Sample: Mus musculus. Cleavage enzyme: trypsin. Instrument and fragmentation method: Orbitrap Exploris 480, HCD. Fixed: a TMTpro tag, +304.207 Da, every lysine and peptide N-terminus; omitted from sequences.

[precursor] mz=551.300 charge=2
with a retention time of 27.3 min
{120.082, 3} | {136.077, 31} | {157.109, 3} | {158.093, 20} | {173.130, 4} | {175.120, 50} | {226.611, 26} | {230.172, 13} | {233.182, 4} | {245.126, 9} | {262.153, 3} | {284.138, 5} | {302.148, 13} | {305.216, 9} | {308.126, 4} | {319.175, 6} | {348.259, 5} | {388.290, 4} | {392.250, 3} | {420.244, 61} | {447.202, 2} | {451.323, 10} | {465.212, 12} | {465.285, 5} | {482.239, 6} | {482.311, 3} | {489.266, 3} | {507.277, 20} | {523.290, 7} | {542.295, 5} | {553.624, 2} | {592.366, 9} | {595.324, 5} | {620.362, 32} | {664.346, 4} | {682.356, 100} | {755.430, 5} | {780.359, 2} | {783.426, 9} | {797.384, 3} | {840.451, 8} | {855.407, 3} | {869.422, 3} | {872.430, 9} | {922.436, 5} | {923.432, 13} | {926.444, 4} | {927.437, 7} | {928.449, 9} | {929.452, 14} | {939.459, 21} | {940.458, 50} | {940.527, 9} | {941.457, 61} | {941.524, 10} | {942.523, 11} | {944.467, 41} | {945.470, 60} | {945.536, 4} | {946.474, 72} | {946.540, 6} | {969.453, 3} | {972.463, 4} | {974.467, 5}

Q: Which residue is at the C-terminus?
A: Arginine (R).

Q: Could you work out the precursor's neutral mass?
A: With 1.00728 as the proton mass, (m/z − 1.00728) × 2 = 1100.585 Da.

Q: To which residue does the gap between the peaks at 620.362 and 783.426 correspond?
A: The peaks are 163.064 apart, matching tyrosine (Y) with residue mass 163.063.

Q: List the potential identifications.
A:
1. DSLYGSR: almost certain, 99%

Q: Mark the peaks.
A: y6 (682.356); b1 (420.244); y1 (175.120); b3 (620.362); imm Y (136.077); y1-NH3 (158.093); b2 (507.277); y3-NH3 (302.148); y4-NH3 (465.212); y2-NH3 (245.126); a3 (592.366); b4 (783.426); tag ion (305.216); b5 (840.451); y4 (482.239); y3 (319.175); y5 (595.324); a4 (755.430); parent-H2O(2+) (542.295); y6-H2O (664.346); internal-YGS (308.126); y1-H2O (157.109); b2-H2O (489.266); y2 (262.153); a1 (392.250)

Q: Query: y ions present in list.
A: y1, y2, y3, y4, y5 and y6.

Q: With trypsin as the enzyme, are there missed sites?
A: There are none.

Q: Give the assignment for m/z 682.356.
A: What appears at m/z 682.356 is y6, namely the last 6 residues (SLYGSR), charge 1+.